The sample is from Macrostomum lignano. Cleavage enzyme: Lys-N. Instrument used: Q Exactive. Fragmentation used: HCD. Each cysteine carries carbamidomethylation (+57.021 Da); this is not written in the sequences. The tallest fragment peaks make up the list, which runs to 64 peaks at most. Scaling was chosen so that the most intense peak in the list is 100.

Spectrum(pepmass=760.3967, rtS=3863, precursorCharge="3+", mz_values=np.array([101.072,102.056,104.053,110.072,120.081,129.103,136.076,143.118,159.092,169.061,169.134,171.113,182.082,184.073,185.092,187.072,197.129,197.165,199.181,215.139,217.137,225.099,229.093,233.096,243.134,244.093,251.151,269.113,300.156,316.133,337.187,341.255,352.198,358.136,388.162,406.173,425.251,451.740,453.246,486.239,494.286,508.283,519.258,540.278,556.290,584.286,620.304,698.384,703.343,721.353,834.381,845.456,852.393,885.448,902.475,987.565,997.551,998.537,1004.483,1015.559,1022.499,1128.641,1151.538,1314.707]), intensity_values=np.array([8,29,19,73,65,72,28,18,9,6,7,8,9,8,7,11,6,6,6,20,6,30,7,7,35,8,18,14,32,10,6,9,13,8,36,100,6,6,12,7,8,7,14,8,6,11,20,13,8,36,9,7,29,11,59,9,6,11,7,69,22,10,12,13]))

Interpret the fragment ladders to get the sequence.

The 3+ precursor ion, m/z 760.3967, has neutral mass 2278.168 Da.

The y-ion series, read from the C-terminus, with a start of 19.018 (water plus a proton):
y1 182.082: +163.064 = Y
y2 269.113: +87.031 = S
y3 406.173: +137.060 = H
y4 519.258: +113.085 = L/I
y5 620.304: +101.046 = T
y6 721.353: +101.049 = T
y7 852.393: +131.040 = M
y9 1022.499: +170.106 = a gap that could be A + V, or G + L/I
y10 1151.538: +129.039 = E
Subtracting the last y ion from MH+: 1127.64 = a gap, left open

From a start of one proton (1.007), the b ions read from the N-terminal end:
b 341.255: +340.248 = a gap, left open
b 698.384: +357.129 = a gap, left open
b 845.456: +147.072 = F
b 902.475: +57.019 = G
b 1015.559: +113.084 = L/I
b 1128.641: +113.082 = L/I
b 1314.707: +186.066 = a gap that could be W, or A + D, or E + G

Given the precursor mass, the b ion at 1314.707 and the y ion at 1022.499 break bonds that are 57.02 apart: G
Given the precursor mass, the b ion at 1314.707 and the y ion at 852.393 break bonds that are 113.08 apart: L/I

Result: <gap 340.248><gap 357.129>FGLLEGLMTTLHSY, incomplete where a mass is shown. Any L could be I.

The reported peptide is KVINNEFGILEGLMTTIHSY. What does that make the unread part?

- KVI: calculated 340.247, observed 340.248
- NNE: calculated 357.128, observed 357.129
The peptide's calculated mass is 2278.167 Da.

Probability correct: 99%
What each peak is: immonium E at 102.056; immonium M at 104.053; immonium H at 110.072; immonium F at 120.081; immonium Y at 136.076; GI-CO internal at 143.118; EG-H2O internal at 169.061; GI internal at 171.113; y1 at 182.082; EG internal at 187.072; TI-H2O internal at 197.129; TI internal at 215.139; HS internal at 225.099; NN internal at 229.093; MT internal at 233.096; LE internal at 243.134; NE internal at 244.093; IH internal at 251.151; y2 at 269.113; LEG internal at 300.156; b3 at 341.255; TIH internal at 352.198; NNE internal at 358.136; y3-H2O at 388.162; y3 at 406.173; b8^2+ at 451.740; TTIH internal at 453.246; b9^2+ at 508.283; y4 at 519.258; y5 at 620.304; b6 at 698.384; y6-H2O at 703.343; y6 at 721.353; y7-H2O at 834.381; b7 at 845.456; y7 at 852.393; b8-NH3 at 885.448; b8 at 902.475; a9 at 987.565; b9-H2O at 997.551; b9-NH3 at 998.537; y9-H2O at 1004.483; b9 at 1015.559; y9 at 1022.499; b10 at 1128.641; y10 at 1151.538; b12 at 1314.707